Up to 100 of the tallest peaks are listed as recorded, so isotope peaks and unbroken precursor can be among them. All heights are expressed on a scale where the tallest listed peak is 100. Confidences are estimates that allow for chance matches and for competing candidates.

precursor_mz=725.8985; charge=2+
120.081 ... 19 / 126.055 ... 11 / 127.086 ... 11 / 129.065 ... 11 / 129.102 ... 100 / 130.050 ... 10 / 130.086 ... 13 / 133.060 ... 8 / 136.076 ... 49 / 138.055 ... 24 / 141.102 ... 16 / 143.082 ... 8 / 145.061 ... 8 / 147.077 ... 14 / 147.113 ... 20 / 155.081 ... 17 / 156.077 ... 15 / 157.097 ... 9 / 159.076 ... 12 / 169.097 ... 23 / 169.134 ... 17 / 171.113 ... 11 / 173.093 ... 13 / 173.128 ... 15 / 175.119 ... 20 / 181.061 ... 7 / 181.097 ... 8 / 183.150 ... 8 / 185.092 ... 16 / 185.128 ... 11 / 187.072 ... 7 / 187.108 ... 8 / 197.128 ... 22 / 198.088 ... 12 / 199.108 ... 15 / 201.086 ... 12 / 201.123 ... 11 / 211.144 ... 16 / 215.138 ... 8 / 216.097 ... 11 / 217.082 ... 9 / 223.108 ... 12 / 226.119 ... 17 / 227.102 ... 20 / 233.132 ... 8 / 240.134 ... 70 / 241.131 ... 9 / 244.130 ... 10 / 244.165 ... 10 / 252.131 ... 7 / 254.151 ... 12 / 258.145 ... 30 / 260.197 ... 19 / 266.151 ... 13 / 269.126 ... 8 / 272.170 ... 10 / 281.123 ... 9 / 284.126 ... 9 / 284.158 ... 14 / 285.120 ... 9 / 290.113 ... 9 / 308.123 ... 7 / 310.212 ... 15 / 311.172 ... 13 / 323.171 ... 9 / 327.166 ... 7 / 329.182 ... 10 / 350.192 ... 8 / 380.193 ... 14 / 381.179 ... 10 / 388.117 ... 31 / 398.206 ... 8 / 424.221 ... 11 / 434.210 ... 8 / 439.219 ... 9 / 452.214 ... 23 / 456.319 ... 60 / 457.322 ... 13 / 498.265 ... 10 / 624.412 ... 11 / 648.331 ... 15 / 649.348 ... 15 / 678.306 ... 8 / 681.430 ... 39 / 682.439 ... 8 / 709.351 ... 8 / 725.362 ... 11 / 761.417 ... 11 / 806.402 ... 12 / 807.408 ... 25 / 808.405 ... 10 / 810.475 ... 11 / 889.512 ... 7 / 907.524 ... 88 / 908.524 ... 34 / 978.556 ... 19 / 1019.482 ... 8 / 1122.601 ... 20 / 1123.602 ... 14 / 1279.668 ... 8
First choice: GSLAGSAPEGPAPVIK - 99%
Mods: none | Chemical formula: C64H107N17O21 | Theoretical neutral mass: 1449.7827 Da | Precursor mass error: -0.2 ppm | Explained intensity: 43% | Protein match: Methyltransferase SirN-like protein (Aud_008739, A0A8E0R0W0) | Residues: 116-131 | Precursor neutral mass: 1449.782 Da | Stretches of unproven order: G1-S2, G5-S6, P11-A12, P13-V14
Fragment annotation: 147.113 is y1, 260.197 is y2, 456.319 is y4, 624.412 is y6, 681.430 is y7, 810.475 is y8, 907.524 is y9, 978.556 is y10, 145.061 is b2, 258.145 is b3, 329.182 is b4, 129.102 is y1-18, 130.086 is y1-17, 889.512 is y9-18, 240.134 is b3-18, 311.172 is b4-18, 198.088 is int. AGS-18, 216.097 is int. AGS, 226.119 is int. GPA, 266.151 is int. PAP, 284.126 is int. PEG, 310.212 is int. PVI, 323.171 is int. GPAP, 381.179 is int. PEGP, 452.214 is int. PEGPA, 457.322 is y4+i, 682.439 is y7+i, 908.524 is y9+i

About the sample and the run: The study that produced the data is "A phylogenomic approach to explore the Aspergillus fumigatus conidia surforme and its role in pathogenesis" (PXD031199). Recorded for this sample: material: conidial surface peptides (trypsin shaving); medium: potato dextrose agar. The peptides result from digestion with trypsin. MS/MS acquired on Q Exactive HF.